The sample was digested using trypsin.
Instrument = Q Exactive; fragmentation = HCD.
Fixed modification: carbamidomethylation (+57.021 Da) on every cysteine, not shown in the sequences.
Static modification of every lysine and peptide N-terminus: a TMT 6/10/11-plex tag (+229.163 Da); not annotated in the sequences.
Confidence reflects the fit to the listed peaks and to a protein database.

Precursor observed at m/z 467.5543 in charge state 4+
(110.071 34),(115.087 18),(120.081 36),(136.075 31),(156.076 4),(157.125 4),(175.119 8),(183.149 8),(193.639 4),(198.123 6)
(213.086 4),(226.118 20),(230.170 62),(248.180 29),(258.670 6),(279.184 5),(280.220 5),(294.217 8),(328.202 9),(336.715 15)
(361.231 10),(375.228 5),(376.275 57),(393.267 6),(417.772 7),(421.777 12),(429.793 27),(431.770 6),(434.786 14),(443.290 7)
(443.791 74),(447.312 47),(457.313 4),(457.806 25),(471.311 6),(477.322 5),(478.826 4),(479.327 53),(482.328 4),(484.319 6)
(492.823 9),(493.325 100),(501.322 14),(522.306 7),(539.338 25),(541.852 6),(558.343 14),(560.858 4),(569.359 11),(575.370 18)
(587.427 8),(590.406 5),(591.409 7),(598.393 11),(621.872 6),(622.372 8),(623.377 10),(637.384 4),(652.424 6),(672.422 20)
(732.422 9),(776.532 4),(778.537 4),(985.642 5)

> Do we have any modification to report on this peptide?
None.

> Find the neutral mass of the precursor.
The m/z less the proton mass (1.00728), all multiplied by 4, is 1866.188 Da.

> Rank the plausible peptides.
KPTTVPLPQAK - 99%

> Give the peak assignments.
b(5)^2 493.33 | b(4)^2 443.79 | whole tag 230.17 | y(1) 376.28 | y(2) 447.31 | PQ internal 226.12 | y(4) 672.42 | y(3) 575.37 | y(4)^2 336.72 | b(4)-H2O^2 434.79 | y(3)-NH3 558.34 | b(7)^2 598.39 | y(4)-NH3^2 328.20 | b(1)^2 294.22 | b(1) 587.43 | b(3)^2 393.27 | PQ-CO internal 198.12 | b(5)-H2O^2 484.32 | b(6)^2 541.85 | b(5) 985.64